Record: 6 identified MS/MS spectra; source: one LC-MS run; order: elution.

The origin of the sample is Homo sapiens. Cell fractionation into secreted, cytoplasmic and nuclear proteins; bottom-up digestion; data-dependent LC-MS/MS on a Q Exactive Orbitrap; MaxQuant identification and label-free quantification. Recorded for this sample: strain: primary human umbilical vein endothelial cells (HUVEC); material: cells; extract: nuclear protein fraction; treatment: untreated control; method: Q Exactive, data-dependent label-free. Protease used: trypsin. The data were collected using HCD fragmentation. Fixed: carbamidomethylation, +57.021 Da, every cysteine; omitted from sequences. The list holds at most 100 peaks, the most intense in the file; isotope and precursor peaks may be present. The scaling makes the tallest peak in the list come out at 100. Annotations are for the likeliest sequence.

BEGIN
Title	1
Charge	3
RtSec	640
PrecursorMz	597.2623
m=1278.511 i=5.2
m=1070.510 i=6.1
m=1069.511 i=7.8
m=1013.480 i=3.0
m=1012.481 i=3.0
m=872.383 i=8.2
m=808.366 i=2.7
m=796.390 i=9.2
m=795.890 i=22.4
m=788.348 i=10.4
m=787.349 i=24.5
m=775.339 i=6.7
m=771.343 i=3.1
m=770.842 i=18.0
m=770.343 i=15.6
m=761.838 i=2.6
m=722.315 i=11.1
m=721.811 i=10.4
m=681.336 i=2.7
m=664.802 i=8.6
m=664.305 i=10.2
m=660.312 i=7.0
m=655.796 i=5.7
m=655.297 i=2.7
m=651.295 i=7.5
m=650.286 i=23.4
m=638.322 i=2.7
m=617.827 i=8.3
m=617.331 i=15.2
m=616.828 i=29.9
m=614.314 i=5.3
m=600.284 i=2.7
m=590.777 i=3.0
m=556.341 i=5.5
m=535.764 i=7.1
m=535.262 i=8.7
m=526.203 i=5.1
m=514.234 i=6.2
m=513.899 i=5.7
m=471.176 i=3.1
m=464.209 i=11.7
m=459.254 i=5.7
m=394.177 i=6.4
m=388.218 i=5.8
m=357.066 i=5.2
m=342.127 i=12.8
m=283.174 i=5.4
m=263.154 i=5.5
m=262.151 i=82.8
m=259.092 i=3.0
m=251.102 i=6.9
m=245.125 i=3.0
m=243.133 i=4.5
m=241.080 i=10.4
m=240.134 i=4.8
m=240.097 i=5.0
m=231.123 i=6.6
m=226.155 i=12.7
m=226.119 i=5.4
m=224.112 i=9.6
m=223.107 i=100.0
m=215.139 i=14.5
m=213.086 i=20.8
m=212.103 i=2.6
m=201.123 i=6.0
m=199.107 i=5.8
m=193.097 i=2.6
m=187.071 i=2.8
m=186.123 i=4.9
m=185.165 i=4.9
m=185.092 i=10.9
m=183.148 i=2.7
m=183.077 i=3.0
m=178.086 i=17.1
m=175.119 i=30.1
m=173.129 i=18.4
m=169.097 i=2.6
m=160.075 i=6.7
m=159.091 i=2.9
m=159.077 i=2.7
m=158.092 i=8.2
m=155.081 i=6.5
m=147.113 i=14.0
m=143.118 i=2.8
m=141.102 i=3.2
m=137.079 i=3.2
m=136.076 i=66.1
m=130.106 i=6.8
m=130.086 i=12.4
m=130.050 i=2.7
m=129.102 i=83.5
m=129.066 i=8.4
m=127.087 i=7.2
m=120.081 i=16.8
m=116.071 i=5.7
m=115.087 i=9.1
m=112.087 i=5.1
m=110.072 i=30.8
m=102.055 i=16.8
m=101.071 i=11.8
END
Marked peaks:
* 175.119 = y1
* 262.151 = y2
* 464.209 = y4
* 650.286 = y5
* 787.349 = y6
* 394.177 = y6++
* 1069.511 = y9
* 535.262 = y9++
* 664.305 = y11++
* 721.811 = y12++
* 770.343 = y13++
* 513.899 = y13+++
* 251.102 = b2
* 158.092 = y1-NH3
* 245.125 = y2-NH3
* 590.777 = y10-H2O++
* 655.297 = y11-H2O++
* 655.796 = y11-NH3++
* 223.107 = a2
* 127.087 = GP-CO internal
* 155.081 = GP internal
* 159.077 = EG-CO internal
* 185.092 = PD-CO internal
* 187.071 = EG internal
* 213.086 = PD internal
* 226.155 = PK internal
* 241.080 = EE-H2O internal
* 259.092 = EE internal
* 283.174 = GPK internal
* 342.127 = PDE internal
* 526.203 = HWSD internal
* 102.055 = imm E
* 110.072 = imm H
* 112.087 = imm R-NH3
* 136.076 = imm Y
* 159.091 = imm W
* 137.079 = imm Y M+1
* 224.112 = a2 M+1
* 263.154 = y2 M+1
* 514.234 = y13+++ M+1
* 535.764 = y9++ M+1
* 651.295 = y5 M+1
* 664.802 = y11++ M+1
* 722.315 = y12++ M+1
* 770.842 = y13++ M+1
* 771.343 = y13++ M+2
* 788.348 = y6 M+1
* 1070.510 = y9 M+1
Ranking:
#1 SYPDEEGPKHWSDSR	99%
Formula: C77H108N22O28 | Calculated monoisotopic mass: 1788.7703 Da | Precursor error: -2.9 ppm

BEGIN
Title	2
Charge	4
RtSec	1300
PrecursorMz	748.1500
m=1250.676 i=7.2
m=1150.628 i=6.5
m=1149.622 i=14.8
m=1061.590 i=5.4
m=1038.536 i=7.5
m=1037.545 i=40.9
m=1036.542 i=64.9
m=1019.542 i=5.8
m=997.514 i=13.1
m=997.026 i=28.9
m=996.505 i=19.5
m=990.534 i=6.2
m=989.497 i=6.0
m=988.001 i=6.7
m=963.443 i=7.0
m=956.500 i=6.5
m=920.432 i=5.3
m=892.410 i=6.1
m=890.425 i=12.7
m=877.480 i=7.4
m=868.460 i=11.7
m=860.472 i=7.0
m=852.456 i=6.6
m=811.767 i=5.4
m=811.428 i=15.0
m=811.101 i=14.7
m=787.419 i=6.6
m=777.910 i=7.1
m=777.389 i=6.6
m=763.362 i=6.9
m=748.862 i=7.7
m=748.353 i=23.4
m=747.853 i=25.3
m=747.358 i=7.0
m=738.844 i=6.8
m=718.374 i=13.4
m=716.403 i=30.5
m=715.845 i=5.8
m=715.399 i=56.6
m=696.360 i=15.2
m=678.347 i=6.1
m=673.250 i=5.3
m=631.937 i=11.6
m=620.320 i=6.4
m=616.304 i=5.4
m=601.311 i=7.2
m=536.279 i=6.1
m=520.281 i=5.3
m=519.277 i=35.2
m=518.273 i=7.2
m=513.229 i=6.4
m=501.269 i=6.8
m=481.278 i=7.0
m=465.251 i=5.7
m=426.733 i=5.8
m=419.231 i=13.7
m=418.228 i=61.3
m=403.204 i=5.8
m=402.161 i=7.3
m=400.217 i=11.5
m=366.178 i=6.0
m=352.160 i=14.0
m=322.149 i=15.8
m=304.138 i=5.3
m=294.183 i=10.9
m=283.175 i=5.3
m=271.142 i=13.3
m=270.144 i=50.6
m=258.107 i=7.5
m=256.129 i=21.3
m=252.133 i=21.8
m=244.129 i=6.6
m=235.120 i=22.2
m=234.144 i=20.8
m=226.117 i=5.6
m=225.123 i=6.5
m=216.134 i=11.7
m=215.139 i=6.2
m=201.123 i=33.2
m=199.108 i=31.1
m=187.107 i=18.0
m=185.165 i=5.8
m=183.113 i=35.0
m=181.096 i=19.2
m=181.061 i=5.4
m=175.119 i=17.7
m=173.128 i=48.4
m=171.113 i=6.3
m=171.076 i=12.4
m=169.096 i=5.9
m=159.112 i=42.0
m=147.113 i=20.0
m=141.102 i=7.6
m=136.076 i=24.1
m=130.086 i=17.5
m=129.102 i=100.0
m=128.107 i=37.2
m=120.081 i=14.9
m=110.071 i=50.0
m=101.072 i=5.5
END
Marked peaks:
* 147.113 = y1
* 234.144 = y2
* 418.228 = y4
* 519.277 = y5
* 715.399 = y7
* 852.456 = y8
* 426.733 = y8++
* 1036.542 = y10
* 1149.622 = y11
* 1250.676 = y12
* 996.505 = y19++
* 811.101 = y23+++
* 868.460 = y25+++
* 201.123 = b2
* 129.102 = y1-H2O
* 130.086 = y1-NH3
* 216.134 = y2-H2O
* 400.217 = y4-H2O
* 501.269 = y5-H2O
* 601.311 = y6-NH3
* 183.113 = b2-H2O
* 270.144 = b3-H2O
* 173.128 = a2
* 159.112 = SV-CO internal
* 169.096 = SV-H2O internal
* 171.113 = PT-CO internal
* 181.096 = PT-H2O internal
* 187.107 = SV internal
* 199.108 = PT internal
* 215.139 = TI internal
* 226.117 = SVG-H2O internal
* 235.120 = PH internal
* 244.129 = SVG internal
* 304.138 = PHS-H2O internal
* 322.149 = PHS internal
* 518.273 = PHSVP internal
* 536.279 = PSHTL internal
* 110.071 = imm H
* 419.231 = y4 M+1
* 520.281 = y5 M+1
* 716.403 = y7 M+1
* 1037.545 = y10 M+1
* 1150.628 = y11 M+1
Ranking:
#1 VTSVGN(deam)PTIKPHSVPSHTLPSHPVTPSSK	90%
#2 VTSVGNPTIKPHSVPSHTLPSHPVTPSSK picked at isotope +1	10%
Formula: C132H213N37O42 | Calculated monoisotopic mass: 2988.5669 Da | Precursor error: +1.3 ppm

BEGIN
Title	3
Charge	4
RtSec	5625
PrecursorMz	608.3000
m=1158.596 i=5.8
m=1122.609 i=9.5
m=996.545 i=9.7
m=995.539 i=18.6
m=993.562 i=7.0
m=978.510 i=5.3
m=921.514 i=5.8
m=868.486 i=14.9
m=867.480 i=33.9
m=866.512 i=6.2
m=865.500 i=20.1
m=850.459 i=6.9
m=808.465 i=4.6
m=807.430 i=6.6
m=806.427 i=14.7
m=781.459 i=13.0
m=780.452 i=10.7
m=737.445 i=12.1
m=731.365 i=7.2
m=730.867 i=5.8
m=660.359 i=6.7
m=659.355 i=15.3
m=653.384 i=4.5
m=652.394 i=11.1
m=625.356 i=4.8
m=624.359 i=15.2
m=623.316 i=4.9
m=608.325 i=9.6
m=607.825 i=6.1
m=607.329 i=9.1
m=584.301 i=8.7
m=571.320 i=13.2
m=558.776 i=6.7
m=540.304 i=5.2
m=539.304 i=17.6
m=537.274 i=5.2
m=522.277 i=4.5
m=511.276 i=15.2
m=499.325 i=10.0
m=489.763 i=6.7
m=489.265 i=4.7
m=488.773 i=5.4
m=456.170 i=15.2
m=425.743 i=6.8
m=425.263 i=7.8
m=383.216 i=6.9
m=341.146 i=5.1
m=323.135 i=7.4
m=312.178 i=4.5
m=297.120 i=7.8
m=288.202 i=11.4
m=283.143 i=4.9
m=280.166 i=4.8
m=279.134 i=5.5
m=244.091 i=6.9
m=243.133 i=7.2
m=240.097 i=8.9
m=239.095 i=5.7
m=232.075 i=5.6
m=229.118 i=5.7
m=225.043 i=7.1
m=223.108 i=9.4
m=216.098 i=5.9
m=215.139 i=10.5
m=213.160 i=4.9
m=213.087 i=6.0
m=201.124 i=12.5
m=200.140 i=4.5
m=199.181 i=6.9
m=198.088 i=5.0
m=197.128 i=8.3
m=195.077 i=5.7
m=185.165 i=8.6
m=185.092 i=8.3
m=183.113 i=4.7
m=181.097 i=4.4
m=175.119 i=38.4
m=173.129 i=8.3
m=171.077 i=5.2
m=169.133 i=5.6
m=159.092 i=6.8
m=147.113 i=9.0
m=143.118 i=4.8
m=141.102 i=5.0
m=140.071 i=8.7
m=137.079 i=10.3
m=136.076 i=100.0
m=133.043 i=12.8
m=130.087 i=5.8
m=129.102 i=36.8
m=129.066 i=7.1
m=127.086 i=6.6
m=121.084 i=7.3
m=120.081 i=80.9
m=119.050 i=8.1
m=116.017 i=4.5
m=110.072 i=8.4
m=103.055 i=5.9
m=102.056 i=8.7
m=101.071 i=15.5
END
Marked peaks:
* 175.119 = y1
* 288.202 = y2
* 425.263 = y3
* 539.304 = y4
* 652.394 = y5
* 780.452 = y6
* 867.480 = y7
* 995.539 = y8
* 1158.596 = y9
* 623.316 = y10++
* 730.867 = y13++
* 499.325 = b5
* 659.355 = b6
* 806.427 = b7
* 522.277 = y4-NH3
* 850.459 = y7-NH3
* 978.510 = y8-NH3
* 489.265 = y8-H2O++
* 489.763 = y8-NH3++
* 173.129 = LS-CO internal
* 183.113 = LS-H2O internal
* 198.088 = QS-H2O internal
* 201.124 = LS internal
* 216.098 = QS internal
* 232.075 = AC internal
* 101.071 = imm Q
* 110.072 = imm H
* 120.081 = imm F
* 133.043 = imm C(cam)
* 136.076 = imm Y
* 121.084 = imm F M+1
* 137.079 = imm Y M+1
* 540.304 = y4 M+1
* 660.359 = b6 M+1
* 731.365 = y13++ M+1
* 781.459 = y6 M+1
* 807.430 = b7 M+1
* 868.486 = y7 M+1
* 996.545 = y8 M+1
Ranking:
#1 KLSVACFYGGTSYQSQINHIR picked at isotope +1	90%
Formula: C107H165N31O32S | Calculated monoisotopic mass: 2428.1958 Da

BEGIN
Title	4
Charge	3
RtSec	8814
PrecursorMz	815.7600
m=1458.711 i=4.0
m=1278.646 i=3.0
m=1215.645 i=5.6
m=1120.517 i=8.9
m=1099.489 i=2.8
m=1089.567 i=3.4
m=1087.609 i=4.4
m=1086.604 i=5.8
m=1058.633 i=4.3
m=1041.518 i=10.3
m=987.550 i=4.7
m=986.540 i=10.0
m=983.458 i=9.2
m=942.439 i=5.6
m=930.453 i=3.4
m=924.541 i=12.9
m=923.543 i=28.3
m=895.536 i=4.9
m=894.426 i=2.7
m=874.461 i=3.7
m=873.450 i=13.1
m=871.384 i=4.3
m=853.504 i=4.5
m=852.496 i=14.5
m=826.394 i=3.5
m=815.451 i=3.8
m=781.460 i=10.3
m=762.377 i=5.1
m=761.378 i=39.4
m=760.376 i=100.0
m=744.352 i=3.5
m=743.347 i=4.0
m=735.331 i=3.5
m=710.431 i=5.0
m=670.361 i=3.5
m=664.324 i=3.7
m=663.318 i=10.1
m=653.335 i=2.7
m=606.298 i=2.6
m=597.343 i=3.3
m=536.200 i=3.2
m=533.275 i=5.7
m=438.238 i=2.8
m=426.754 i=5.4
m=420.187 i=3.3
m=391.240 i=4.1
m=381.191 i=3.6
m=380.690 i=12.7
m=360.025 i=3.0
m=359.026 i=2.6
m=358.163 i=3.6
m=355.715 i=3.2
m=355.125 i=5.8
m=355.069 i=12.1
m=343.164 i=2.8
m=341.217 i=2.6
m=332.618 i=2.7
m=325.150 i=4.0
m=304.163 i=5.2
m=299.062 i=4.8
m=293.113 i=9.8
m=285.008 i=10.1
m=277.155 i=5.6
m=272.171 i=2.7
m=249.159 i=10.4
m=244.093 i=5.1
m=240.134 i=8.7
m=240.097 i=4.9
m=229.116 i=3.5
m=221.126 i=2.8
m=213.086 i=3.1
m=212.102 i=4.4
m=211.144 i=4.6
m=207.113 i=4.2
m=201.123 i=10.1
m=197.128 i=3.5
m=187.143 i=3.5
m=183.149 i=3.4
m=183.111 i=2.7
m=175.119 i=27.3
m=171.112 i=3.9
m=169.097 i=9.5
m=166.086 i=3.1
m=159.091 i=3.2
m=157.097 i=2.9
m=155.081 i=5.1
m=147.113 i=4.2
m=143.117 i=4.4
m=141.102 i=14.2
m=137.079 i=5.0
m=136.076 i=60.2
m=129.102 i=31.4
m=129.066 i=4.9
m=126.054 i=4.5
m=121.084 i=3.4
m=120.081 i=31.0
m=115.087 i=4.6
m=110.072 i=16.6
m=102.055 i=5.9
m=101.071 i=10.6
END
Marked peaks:
* 175.119 = y1
* 606.298 = y5
* 663.318 = y6
* 760.376 = y7
* 380.690 = y7++
* 873.450 = y8
* 986.540 = y9
* 597.343 = b5
* 710.431 = b6
* 355.715 = b6++
* 781.460 = b7
* 391.240 = b7++
* 852.496 = b8
* 426.754 = b8++
* 923.543 = b9
* 1086.604 = b10
* 1215.645 = b11
* 1458.711 = b13
* 743.347 = y7-NH3
* 120.081 = b2-NH3++
* 155.081 = PG internal
* 183.149 = LP-CO internal
* 201.123 = DL-CO internal
* 211.144 = LP internal
* 212.102 = PGG internal
* 229.116 = DL internal
* 244.093 = QD internal
* 293.113 = YE internal
* 536.200 = YEQD internal
* 101.071 = imm Q
* 102.055 = imm E
* 136.076 = imm Y
* 137.079 = imm Y M+1
* 381.191 = y7++ M+1
* 664.324 = y6 M+1
* 744.352 = y7-NH3 M+1
* 761.378 = y7 M+1
* 762.377 = y7 M+2
* 853.504 = b8 M+1
* 924.541 = b9 M+1
* 987.550 = y9 M+1
* 1087.609 = b10 M+1
Ranking:
#1 RVVNQLAAAYEQDLLPGGCTLR picked at isotope +1	85%
#2 anything else	15%
Formula: C105H174N32O33S | Calculated monoisotopic mass: 2443.2642 Da

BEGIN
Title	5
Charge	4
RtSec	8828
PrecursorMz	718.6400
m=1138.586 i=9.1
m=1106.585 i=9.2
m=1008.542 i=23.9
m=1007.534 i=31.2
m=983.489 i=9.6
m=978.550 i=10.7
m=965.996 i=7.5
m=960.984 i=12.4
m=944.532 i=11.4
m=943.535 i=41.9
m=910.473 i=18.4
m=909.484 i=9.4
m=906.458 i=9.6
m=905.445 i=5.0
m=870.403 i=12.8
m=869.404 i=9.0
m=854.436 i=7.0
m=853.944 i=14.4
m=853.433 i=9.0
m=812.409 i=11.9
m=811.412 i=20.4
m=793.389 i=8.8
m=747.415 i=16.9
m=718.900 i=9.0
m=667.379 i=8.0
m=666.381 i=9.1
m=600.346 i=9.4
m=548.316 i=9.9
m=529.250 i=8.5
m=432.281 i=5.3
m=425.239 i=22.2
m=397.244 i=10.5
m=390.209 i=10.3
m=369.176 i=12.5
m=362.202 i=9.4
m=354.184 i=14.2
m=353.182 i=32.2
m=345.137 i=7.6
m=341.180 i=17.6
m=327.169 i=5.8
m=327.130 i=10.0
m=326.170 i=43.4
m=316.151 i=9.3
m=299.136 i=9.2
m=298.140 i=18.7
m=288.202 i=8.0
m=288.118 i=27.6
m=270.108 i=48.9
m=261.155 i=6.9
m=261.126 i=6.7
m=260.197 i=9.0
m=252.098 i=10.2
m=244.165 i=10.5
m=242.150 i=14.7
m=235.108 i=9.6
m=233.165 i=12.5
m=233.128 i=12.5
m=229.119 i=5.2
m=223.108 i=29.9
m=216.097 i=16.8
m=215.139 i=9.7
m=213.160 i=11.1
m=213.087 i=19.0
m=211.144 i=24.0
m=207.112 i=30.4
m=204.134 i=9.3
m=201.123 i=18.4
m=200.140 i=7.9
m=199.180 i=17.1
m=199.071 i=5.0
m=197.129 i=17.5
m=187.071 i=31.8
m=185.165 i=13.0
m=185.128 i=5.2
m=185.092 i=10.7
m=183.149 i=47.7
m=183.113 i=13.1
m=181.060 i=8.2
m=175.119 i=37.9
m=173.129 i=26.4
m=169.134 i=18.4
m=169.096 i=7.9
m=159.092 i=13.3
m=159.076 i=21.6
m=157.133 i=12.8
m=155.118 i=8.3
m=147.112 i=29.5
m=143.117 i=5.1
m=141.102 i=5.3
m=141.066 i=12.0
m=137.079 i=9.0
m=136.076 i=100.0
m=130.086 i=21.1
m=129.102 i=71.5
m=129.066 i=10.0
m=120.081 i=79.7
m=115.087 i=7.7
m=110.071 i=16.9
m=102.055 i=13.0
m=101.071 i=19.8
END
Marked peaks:
* 175.119 = y1
* 288.202 = y2
* 910.473 = y8
* 1007.534 = y9
* 853.944 = y15++
* 187.071 = b2
* 288.118 = b3
* 811.412 = b8
* 600.346 = y6-CH4SO
* 747.415 = y7-CH4SO
* 793.389 = y7-H2O
* 943.535 = y9-CH4SO
* 965.996 = y17-NH3++
* 270.108 = b3-H2O
* 369.176 = b4-H2O
* 159.076 = a2
* 326.170 = PLD internal
* 425.239 = VPLD internal
* 666.381 = PLDVLQ internal
* 101.071 = imm Q
* 102.055 = imm E
* 120.081 = imm F
* 667.379 = PLDVLQ internal M+1
* 812.409 = b8 M+1
* 944.532 = y9-CH4SO M+1
* 1008.542 = y9 M+1
Ranking:
#1 GETVPLDVLQIKGEKEQPVFAM(ox)TGLR	90%
Formula: C127H211N33O40S | Calculated monoisotopic mass: 2870.5212 Da | Precursor error: +3.4 ppm

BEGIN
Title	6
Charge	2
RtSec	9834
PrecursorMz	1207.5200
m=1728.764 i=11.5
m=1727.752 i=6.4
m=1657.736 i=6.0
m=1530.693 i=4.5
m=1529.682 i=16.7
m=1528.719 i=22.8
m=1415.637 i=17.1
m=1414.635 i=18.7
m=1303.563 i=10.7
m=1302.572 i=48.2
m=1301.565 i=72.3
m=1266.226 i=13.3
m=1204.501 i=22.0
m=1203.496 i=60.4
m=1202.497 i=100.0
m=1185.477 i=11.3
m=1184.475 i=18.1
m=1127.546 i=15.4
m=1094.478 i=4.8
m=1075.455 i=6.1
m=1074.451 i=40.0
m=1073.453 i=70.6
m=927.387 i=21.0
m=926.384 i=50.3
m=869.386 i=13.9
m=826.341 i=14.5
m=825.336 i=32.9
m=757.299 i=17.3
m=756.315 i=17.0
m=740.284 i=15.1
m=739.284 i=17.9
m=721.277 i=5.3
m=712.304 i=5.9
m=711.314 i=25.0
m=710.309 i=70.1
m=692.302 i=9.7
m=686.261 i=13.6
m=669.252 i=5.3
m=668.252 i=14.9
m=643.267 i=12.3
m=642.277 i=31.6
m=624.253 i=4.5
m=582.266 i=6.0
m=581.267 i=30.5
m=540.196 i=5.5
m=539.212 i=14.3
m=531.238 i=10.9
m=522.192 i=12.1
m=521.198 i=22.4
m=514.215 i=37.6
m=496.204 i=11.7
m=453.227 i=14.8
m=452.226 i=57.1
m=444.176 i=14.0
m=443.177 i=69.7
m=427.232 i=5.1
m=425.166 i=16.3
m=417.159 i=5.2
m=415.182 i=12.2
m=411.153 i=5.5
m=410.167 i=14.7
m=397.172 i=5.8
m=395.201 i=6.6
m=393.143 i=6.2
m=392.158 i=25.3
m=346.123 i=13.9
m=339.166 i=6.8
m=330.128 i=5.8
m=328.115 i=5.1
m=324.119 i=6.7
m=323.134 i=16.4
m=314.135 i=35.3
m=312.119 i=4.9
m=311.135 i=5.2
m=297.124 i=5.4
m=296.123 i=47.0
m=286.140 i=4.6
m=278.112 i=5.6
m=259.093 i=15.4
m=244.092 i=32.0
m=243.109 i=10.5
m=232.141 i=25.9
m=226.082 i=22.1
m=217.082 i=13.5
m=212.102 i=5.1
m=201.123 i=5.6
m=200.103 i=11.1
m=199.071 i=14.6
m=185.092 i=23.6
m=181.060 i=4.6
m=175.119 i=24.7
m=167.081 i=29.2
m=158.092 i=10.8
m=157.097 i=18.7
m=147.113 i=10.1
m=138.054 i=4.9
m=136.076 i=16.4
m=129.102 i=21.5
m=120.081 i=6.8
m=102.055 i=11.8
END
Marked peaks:
* 175.119 = y1
* 232.141 = y2
* 395.201 = y3
* 452.226 = y4
* 581.267 = y5
* 710.309 = y6
* 825.336 = y7
* 926.384 = y8
* 1073.453 = y9
* 1202.497 = y10
* 1301.565 = y11
* 1414.635 = y12
* 1529.682 = y13
* 1657.736 = y14
* 1728.764 = y15
* 244.092 = b2
* 686.261 = b6
* 757.299 = b7
* 158.092 = y1-NH3
* 692.302 = y6-H2O
* 1184.475 = y10-H2O
* 642.277 = y11-H2O++
* 226.082 = b2-H2O
* 323.134 = b3-H2O
* 324.119 = b3-NH3
* 410.167 = b4-H2O
* 411.153 = b4-NH3
* 539.212 = b5-H2O
* 540.196 = b5-NH3
* 668.252 = b6-H2O
* 739.284 = b7-H2O
* 102.055 = a1
* 157.097 = PS-CO internal
* 167.081 = PS-H2O internal
* 185.092 = PS internal
* 199.071 = SE-H2O internal
* 200.103 = AQ internal
* 212.102 = NP internal
* 217.082 = SE internal
* 259.093 = EE internal
* 278.112 = GYG internal
* 296.123 = PSE-H2O internal
* 312.119 = EEA-H2O internal
* 314.135 = PSE internal
* 328.115 = SEE-H2O internal
* 330.128 = EEA internal
* 346.123 = SEE internal
* 417.159 = SEEA internal
* 443.177 = PSEE internal
* 514.215 = PSEEA internal
* 120.081 = imm F
* 136.076 = imm Y
* 297.124 = PSE-H2O internal M+1
* 453.227 = y4 M+1
* 582.266 = y5 M+1
* 669.252 = b6-H2O M+1
* 711.314 = y6 M+1
* 740.284 = b7-H2O M+1
* 826.341 = y7 M+1
* 927.387 = y8 M+1
* 1074.451 = y9 M+1
* 1075.455 = y9 M+2
* 1185.477 = y10-H2O M+1
* 1203.496 = y10 M+1
* 1204.501 = y10 M+2
* 1302.572 = y11 M+1
* 1415.637 = y12 M+1
* 1530.693 = y13 M+1
Ranking:
#1 ENPSEEAQN(deam)LVEFTDEEGYGR	98%
Formula: C101H148N26O43 | Calculated monoisotopic mass: 2413.0194 Da | Precursor error: +2.5 ppm